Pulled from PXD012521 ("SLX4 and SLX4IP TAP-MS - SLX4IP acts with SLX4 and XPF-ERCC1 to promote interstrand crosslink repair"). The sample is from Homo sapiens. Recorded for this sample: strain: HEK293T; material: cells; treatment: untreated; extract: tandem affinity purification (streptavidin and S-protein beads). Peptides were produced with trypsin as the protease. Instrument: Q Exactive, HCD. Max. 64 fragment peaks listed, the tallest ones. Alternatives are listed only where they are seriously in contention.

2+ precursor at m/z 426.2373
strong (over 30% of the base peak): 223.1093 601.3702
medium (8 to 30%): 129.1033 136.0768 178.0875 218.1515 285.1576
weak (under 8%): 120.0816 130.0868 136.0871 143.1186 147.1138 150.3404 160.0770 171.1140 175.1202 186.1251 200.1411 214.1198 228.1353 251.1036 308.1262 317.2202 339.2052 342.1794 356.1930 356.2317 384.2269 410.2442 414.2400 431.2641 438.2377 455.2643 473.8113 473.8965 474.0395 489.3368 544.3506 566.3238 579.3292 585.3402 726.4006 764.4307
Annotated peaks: 147.11: y1 +K, 218.15: y2 +A, 317.22: y3 +V, 431.26: y4 +N, 544.35: y5 +L, 601.37: y6 +G, 764.43: y7 +Y, 251.10: b2 +SY, 308.13: b3 +G, 129.10: y1-H2O, 130.09: y1-NH3, 200.14: y2-H2O, 414.24: y4-NH3, 223.11: a2, 143.12: int. GL-CO, 171.11: int. GL, 186.13: int. NV-CO, 214.12: int. NV, 228.14: int. LN, 285.16: int. GLN, 384.23: int. GLNV, 136.08: Imm-Y
Interpretation: SYGLNVAK, almost certain
Elemental formula: C38H62N10O12
Calculated monoisotopic mass: 850.4549 Da
Error: +6.1 ppm
Cleavages seen: 7 of 7
Protein: DNA mismatch repair protein Msh3 (MSH3, P20585)
Neutral mass: 850.460 Da
Residues whose order the peaks leave open: none